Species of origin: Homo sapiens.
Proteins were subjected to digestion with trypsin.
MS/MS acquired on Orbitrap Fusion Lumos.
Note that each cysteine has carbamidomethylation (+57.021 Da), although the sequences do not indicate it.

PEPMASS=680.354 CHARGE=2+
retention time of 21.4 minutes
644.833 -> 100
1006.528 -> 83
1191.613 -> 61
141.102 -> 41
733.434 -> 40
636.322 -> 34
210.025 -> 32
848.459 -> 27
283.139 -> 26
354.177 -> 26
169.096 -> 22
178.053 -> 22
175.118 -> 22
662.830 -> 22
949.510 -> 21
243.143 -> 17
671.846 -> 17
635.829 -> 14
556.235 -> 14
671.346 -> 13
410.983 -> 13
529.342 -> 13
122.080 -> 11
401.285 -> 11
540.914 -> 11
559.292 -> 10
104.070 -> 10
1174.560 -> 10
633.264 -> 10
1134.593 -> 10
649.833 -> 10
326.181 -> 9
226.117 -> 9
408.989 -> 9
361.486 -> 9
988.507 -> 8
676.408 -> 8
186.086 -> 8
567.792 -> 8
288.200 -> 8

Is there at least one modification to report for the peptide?
The answer is yes: deamidation on N7.

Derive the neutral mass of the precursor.
Applying (m/z − 1.00728) × 2 yields 1358.693 Da.

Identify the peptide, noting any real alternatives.
APGQGTN[+0.9840]GFQLLR
Match probability: 0.99

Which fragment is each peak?
141.102,a2
169.096,b2
175.118,y1
186.086,int(GQ)
226.117,b3
283.139,int(PGQ)
288.200,y2
326.181,a4
354.177,b4
401.285,y3
529.342,y4
556.235,int(PGQGTN[+0.9840])
559.292,y10-NH3++
567.792,y10++
635.829,y12-H2O++
636.322,y12-NH3++
644.833,y12++
671.346,p-H2O++
671.846,p-NH3++
676.408,y5
733.434,y6
848.459,y7
949.510,y8
988.507,y9-H2O
1006.528,y9
1134.593,y10
1191.613,y11

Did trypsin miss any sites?
None.